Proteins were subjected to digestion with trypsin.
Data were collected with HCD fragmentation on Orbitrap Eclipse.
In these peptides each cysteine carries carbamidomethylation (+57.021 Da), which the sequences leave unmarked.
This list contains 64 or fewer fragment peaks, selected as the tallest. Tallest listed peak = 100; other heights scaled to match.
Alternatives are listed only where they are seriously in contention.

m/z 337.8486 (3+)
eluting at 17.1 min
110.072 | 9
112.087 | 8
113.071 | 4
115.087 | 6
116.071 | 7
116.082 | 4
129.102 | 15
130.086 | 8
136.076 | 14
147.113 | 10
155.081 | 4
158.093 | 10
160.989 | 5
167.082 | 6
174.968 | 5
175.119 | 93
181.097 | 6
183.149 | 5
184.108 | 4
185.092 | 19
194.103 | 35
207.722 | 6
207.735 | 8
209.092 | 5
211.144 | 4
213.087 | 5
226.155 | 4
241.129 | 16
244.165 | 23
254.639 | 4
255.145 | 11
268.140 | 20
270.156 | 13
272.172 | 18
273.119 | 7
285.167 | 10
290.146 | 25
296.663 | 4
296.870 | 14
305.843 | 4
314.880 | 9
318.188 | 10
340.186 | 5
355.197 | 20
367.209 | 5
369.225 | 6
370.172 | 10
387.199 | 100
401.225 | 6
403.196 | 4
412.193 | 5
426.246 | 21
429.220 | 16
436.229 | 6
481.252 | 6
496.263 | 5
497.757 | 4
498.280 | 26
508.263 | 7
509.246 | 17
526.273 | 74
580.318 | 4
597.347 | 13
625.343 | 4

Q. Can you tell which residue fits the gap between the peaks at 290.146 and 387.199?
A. The distance between the peaks is 97.053, which fits the residue mass of proline (P), 97.053.

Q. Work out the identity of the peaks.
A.
| m/z | ion |
|---|---|
| 175.12 | y1 +R |
| 290.15 | y2 +D |
| 387.20 | y3 +P |
| 194.10 | y3++ |
| 285.17 | b2 +QR |
| 526.27 | b5 +PSG |
| 625.34 | b6 +V |
| 158.09 | y1-NH3 |
| 273.12 | y2-NH3 |
| 370.17 | y3-NH3 |
| 268.14 | b2-NH3 |
| 508.26 | b5-H2O |
| 509.25 | b5-NH3 |
| 498.28 | a5 |
| 597.35 | a6 |
| 167.08 | internal PS-H2O |
| 185.09 | internal PS |
| 213.09 | internal PD |
| 112.09 | Imm-R-NH3 |

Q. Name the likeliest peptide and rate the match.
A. QRPSGVPDR (98%)

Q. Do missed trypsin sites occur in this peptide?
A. No.